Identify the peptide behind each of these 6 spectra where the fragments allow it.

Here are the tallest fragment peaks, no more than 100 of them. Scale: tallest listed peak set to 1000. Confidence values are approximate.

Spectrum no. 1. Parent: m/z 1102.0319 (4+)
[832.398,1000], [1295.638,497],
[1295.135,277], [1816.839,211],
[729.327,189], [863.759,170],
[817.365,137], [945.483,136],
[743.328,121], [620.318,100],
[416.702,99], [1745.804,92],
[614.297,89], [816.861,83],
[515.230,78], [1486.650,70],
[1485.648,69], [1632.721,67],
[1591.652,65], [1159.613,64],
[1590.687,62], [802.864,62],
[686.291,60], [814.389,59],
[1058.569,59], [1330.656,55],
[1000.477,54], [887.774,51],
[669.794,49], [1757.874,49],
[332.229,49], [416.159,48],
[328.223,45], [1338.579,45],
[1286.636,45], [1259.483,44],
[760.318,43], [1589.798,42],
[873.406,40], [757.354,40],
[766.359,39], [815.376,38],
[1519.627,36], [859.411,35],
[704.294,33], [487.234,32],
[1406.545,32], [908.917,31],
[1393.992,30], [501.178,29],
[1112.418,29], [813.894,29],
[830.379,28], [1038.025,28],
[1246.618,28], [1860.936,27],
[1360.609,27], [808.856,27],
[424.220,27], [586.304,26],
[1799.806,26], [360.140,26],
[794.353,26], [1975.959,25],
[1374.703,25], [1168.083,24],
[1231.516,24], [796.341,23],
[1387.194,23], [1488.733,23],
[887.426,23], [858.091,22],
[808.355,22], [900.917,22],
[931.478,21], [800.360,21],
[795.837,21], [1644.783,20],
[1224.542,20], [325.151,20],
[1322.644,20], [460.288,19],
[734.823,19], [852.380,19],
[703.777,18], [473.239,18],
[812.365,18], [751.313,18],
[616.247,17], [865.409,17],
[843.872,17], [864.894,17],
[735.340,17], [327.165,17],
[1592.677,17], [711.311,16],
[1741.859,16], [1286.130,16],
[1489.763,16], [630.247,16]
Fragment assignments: 332.23 y2 | 460.29 y3 | 620.32 y4 | 735.34 y5 | 832.40 y6 | 416.70 y6²⁺ | 945.48 y7 | 1058.57 y8 | 1159.61 y9 | 1374.70 y11 | 1488.73 y12 | 1589.80 y13 | 1860.94 y16 | 1975.96 y17 | 1038.03 y18²⁺ | 1246.62 y22²⁺ | 1295.14 y23²⁺ | 863.76 y23³⁺ | 1330.66 y24²⁺ | 1387.19 y25²⁺ | 328.22 b3 | 586.30 b5 | 1224.54 b10 | 1338.58 b11 | 669.79 b11²⁺ | 1485.65 b12 | 743.33 b12²⁺ | 1632.72 b13 | 816.86 b13²⁺ | 1745.80 b14 | 873.41 b14²⁺ | 1816.84 b15 | 908.92 b15²⁺ | 814.39 y6-H2O | 815.38 y6-NH3 | 1286.13 y23-H2O²⁺ | 812.37 b7-NH3 | 808.36 b13-NH3²⁺ | 864.89 b14-NH3²⁺ | 1799.81 b15-NH3 | 327.17 int APGT | 360.14 int TEE | 416.16 int PGTC(+57.02) | 501.18 int PDC(+57.02)Q | 515.23 int PGTC(+57.02)V | 614.30 int PGTC(+57.02)VV | 686.29 int PDC(+57.02)QK(+57.02) | 808.86 b13-NH3²⁺ 13C | 817.37 b13²⁺ 13C | 1286.64 y23-H2O²⁺ 13C | 1295.64 y23²⁺ 13C | 1486.65 b12 13C
Sequence: LITEENEEEHNFFLAPGTC(+57.02)VVDTGITNSQTLIPDC(+57.02)QK(+57.02)K
Estimated probability: 0.70
Not ruled out: LITEENEEEHNFFLAPGTC(+57.02)VVDTGITNSQTLIPDC(+57.02)QKK(+57.02) (0.05)
The site of the modification is ambiguous.

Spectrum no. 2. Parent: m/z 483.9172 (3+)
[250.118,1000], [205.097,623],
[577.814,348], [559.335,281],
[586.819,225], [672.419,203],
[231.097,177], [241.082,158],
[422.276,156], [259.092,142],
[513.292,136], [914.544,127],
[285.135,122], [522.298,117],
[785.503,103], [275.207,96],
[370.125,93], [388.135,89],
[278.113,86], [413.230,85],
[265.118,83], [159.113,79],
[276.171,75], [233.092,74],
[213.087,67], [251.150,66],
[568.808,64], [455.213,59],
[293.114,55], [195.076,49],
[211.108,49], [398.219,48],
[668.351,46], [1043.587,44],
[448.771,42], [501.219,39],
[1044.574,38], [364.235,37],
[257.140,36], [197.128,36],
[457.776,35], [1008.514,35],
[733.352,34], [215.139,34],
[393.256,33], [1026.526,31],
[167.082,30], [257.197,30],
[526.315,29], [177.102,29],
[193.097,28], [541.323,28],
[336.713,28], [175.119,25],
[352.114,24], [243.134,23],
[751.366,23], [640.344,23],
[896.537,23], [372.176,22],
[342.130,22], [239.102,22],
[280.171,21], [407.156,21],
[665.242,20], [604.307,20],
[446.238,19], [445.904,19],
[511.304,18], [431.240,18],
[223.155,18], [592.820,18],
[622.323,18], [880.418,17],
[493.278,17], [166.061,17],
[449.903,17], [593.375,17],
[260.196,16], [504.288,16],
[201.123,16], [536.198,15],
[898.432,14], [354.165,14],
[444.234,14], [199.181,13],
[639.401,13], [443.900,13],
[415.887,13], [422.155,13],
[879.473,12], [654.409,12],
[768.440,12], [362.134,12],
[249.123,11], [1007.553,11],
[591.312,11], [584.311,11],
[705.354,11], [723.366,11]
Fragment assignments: 275.21 y2 | 422.28 y3 | 559.34 y4 | 280.17 y4²⁺ | 672.42 y5 | 336.71 y5²⁺ | 785.50 y6 | 393.26 y6²⁺ | 914.54 y7 | 457.78 y7²⁺ | 1043.59 y8 | 522.30 y8²⁺ | 586.82 y9²⁺ | 668.35 y10²⁺ | 445.90 y10³⁺ | 278.11 b2 | 407.16 b3 | 536.20 b4 | 665.24 b5 | 257.20 y2-H2O | 541.32 y4-H2O | 896.54 y7-H2O | 448.77 y7-H2O²⁺ | 513.29 y8-H2O²⁺ | 577.81 y9-H2O²⁺ | 250.12 a2 | 215.14 int EI-CO | 223.16 int IH-CO | 231.10 int EE-CO | 241.08 int EE-H2O | 243.13 int EI | 251.15 int IH | 257.14 int HF-CO | 259.09 int EE | 265.12 int YE-CO | 276.17 int FK | 285.14 int HF | 293.11 int YE | 354.17 int EEI-H2O | 364.24 int IIH | 370.13 int EEE-H2O | 372.18 int EEI | 388.14 int EEE | 398.22 int IHF | 413.23 int HFK | 422.16 int YEE | 493.28 int EIIH | 501.22 int EEEI | 511.30 int IIHF | 526.32 int IHFK | 446.24 y10³⁺ 13C
Sequence: (+57.02)-GYEEEIIHFKK
Estimated probability: 0.85

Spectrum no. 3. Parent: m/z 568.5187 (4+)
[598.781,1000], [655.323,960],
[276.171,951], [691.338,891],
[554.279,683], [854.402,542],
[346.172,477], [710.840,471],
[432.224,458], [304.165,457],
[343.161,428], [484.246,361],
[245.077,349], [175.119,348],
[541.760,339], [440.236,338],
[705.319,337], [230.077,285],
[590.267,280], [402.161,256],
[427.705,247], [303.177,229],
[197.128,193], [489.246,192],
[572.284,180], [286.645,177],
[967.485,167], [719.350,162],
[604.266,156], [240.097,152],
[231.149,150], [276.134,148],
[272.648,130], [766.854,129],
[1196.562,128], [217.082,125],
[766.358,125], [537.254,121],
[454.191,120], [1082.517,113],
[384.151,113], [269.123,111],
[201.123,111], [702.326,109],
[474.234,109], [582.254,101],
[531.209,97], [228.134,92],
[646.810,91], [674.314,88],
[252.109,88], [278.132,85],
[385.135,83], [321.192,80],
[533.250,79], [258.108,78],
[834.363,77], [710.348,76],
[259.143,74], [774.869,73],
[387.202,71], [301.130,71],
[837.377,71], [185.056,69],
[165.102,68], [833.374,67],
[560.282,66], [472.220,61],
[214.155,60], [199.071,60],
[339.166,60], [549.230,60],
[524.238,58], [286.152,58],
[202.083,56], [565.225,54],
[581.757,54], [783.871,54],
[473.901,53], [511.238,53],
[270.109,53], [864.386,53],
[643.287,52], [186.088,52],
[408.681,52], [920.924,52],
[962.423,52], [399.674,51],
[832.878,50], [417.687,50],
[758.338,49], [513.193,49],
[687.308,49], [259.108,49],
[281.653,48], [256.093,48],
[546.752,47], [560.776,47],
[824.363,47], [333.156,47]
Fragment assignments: 175.12 y1 | 303.18 y2 | 440.24 y3 | 554.28 y4 | 691.34 y5 | 346.17 y5²⁺ | 854.40 y6 | 427.71 y6²⁺ | 967.49 y7 | 484.25 y7²⁺ | 1082.52 y8 | 541.76 y8²⁺ | 1196.56 y9 | 598.78 y9²⁺ | 655.32 y10²⁺ | 719.35 y11²⁺ | 783.87 y12²⁺ | 304.17 b2 | 432.22 b3 | 489.25 b4 | 705.32 b6 | 834.36 b7 | 962.42 b8 | 537.25 y4-NH3 | 674.31 y5-NH3 | 837.38 y6-NH3 | 533.25 y8-NH3²⁺ | 590.27 y9-NH3²⁺ | 646.81 y10-NH3²⁺ | 710.35 y11-H2O²⁺ | 710.84 y11-NH3²⁺ | 774.87 y12-H2O²⁺ | 832.88 y13-NH3²⁺ | 286.15 b2-H2O | 472.22 b4-NH3 | 572.28 b5-H2O | 687.31 b6-H2O | 276.17 a2 | 186.09 int QG | 199.07 int TD-H2O | 202.08 int ND-CO | 217.08 int TD | 228.13 int LN | 230.08 int ND | 240.10 int EQ-H2O | 245.08 int DE | 252.11 int HN | 258.11 int EQ | 276.13 int FQ | 301.13 int YH | 333.16 int FQG | 343.16 int LND | 402.16 int QGTD | 833.37 y13-NH3²⁺ 13C
Sequence: (+57.02)-VFQGTDEQLNDLYHNHQR
Estimated probability: 0.70

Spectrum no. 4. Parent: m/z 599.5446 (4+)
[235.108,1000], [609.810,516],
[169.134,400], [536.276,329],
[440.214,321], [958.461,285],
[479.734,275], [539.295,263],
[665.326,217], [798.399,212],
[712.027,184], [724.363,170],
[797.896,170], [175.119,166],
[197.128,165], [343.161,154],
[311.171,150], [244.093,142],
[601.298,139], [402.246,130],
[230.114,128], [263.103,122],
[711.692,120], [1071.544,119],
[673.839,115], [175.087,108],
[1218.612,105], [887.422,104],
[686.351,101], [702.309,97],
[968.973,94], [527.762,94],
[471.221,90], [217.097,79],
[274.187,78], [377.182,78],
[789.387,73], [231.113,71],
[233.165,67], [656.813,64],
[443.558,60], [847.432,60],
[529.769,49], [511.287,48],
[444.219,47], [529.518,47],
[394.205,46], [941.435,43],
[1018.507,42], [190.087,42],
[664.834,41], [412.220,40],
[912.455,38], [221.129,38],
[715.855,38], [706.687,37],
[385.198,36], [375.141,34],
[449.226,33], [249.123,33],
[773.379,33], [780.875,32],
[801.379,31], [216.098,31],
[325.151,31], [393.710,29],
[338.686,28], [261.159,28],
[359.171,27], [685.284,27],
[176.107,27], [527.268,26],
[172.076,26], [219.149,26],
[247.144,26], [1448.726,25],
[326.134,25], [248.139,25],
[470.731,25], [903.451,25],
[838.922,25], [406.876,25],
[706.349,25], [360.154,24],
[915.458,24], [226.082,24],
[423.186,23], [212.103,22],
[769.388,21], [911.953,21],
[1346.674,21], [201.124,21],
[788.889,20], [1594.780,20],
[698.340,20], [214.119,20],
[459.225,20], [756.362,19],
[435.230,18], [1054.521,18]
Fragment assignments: 175.12 y1 | 274.19 y2 | 402.25 y3 | 338.69 y5²⁺ | 887.42 y7 | 444.22 y7²⁺ | 958.46 y8 | 479.73 y8²⁺ | 1071.54 y9 | 536.28 y9²⁺ | 1218.61 y10 | 609.81 y10²⁺ | 406.88 y10³⁺ | 1346.67 y11 | 673.84 y11²⁺ | 724.36 y12²⁺ | 1594.78 y13 | 797.90 y13²⁺ | 847.43 y14²⁺ | 911.95 y15²⁺ | 968.97 y16²⁺ | 1018.51 y17²⁺ | 711.69 y18³⁺ | 263.10 b2 | 360.15 b3 | 459.23 b4 | 702.31 b6 | 801.38 b7 | 773.38 y6-NH3 | 941.44 y8-NH3 | 470.73 y8-H2O²⁺ | 471.22 y8-NH3²⁺ | 1054.52 y9-NH3 | 527.27 y9-H2O²⁺ | 527.76 y9-NH3²⁺ | 601.30 y10-NH3²⁺ | 664.83 y11-H2O²⁺ | 665.33 y11-NH3²⁺ | 715.86 y12-NH3²⁺ | 788.89 y13-H2O²⁺ | 789.39 y13-NH3²⁺ | 838.92 y14-NH3²⁺ | 685.28 b6-NH3 | 235.11 a2 | 169.13 int PV-CO | 197.13 int PV | 212.10 int TQ-H2O | 214.12 int VN | 216.10 int NE-CO | 219.15 int VF-CO | 221.13 int FT-CO | 226.08 int NE-H2O | 230.11 int TQ | 231.11 int FT-H2O | 233.17 int FL-CO | 244.09 int NE | 247.14 int VF | 249.12 int FT | 261.16 int FL | 311.17 int PVN | 325.15 int VNE-H2O | 343.16 int VNE | 359.17 int FTQ-H2O | 377.18 int FTQ | 440.21 int PVNE | 686.35 int PVNEVF | 712.03 y18³⁺ 13C | 798.40 y13²⁺ 13C | 912.46 y15²⁺ 13C
Sequence: DFPVNEVFTQFLAD(-18.01)NHHQVR
Estimated probability: 0.90

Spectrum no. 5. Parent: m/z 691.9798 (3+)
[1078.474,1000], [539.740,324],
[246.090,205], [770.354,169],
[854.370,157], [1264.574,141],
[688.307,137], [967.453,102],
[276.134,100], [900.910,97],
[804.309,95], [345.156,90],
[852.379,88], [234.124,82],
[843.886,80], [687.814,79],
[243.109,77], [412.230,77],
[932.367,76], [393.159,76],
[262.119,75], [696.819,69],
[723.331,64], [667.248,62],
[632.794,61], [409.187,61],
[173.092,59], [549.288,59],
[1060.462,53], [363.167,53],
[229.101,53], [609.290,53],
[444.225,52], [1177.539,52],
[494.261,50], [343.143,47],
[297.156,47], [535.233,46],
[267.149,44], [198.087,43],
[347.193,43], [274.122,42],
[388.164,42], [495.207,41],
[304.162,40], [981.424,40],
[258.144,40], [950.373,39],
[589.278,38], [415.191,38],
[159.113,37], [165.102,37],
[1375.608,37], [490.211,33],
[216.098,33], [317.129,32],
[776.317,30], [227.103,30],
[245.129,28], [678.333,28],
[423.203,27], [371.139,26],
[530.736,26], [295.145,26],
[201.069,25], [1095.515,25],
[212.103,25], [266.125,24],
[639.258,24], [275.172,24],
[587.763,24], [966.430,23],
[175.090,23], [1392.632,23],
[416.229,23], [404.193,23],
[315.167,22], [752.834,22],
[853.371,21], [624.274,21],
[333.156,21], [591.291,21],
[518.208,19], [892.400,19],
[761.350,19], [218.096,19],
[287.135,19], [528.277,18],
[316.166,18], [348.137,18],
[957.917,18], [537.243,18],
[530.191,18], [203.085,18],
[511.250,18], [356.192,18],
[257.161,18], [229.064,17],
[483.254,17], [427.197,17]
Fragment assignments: 275.17 y2 | 412.23 y3 | 549.29 y4 | 678.33 y5 | 852.38 y6 | 981.42 y7 | 1078.47 y8 | 539.74 y8²⁺ | 1177.54 y9 | 589.28 y9²⁺ | 1264.57 y10 | 632.79 y10²⁺ | 1392.63 y11 | 696.82 y11²⁺ | 770.35 y12²⁺ | 843.89 y13²⁺ | 900.91 y14²⁺ | 966.43 y15²⁺ | 274.12 b3 | 388.16 b4 | 535.23 b5 | 257.16 y2-H2O | 258.14 y2-NH3 | 1060.46 y8-H2O | 530.74 y8-H2O²⁺ | 624.27 y10-NH3²⁺ | 1375.61 y11-NH3 | 687.81 y11-H2O²⁺ | 688.31 y11-NH3²⁺ | 761.35 y12-H2O²⁺ | 892.40 y14-NH3²⁺ | 957.92 y15-NH3²⁺ | 371.14 b4-NH3 | 518.21 b5-NH3 | 175.09 int AM-CO | 198.09 int QS-H2O | 203.09 int AM | 216.10 int QS | 218.10 int MN-CO | 227.10 int PE | 234.12 int NF-CO | 246.09 int MN | 262.12 int NF | 266.13 int HQ | 267.15 int FF-CO | 276.13 int FQ | 295.15 int FF | 297.16 int QSV-H2O | 315.17 int QSV | 317.13 int AMN | 345.16 int FQS-H2O | 363.17 int FQS | 393.16 int MNF | 409.19 int NFF | 423.20 int FFQ | 530.19 int PEC(+71.04)E | 537.24 int NFFQ | 667.25 int PEC(+71.04)EH | 804.31 int PEC(+71.04)EHH
Sequence: AAMNFFQSVPEC(+71.04)EHHQK
Estimated probability: 0.90

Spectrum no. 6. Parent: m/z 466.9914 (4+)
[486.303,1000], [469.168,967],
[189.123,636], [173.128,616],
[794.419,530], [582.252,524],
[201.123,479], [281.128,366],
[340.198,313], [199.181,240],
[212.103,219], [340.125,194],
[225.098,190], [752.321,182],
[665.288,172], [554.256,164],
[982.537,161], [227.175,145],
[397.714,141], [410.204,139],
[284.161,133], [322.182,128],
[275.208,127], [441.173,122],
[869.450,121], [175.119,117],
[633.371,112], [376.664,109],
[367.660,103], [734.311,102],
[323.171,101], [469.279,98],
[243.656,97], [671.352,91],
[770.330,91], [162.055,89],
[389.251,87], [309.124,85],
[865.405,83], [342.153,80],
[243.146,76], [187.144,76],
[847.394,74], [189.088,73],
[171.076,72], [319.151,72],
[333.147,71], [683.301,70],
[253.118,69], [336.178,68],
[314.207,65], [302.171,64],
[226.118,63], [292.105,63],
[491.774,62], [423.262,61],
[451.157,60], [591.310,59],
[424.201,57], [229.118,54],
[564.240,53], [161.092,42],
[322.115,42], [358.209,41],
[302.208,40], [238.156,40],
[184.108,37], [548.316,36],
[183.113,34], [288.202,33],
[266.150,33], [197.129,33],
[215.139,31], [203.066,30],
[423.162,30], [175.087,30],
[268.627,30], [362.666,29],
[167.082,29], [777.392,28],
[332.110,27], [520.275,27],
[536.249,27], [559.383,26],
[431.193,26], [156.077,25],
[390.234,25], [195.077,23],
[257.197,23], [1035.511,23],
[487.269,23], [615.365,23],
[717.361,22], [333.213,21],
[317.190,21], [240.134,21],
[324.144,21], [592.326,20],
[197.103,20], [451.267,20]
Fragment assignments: no assignments
Sequence: no confident match

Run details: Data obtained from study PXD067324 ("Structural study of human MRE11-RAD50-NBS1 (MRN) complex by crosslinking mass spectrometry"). Organism: Homo sapiens. Crosslinking mass spectrometry of purified recombinant human MRE11-RAD50-NBS1 (MRN) complex bound to DNA in the presence of ATM, to support cryo-EM structural models of DNA end sensing. One crosslinked gel sample was injected twice with two stepped collision energy settings. The proteins had been digested by trypsin. Data were collected on Orbitrap Exploris 480. Note that fragments of known charge are reported as if singly charged.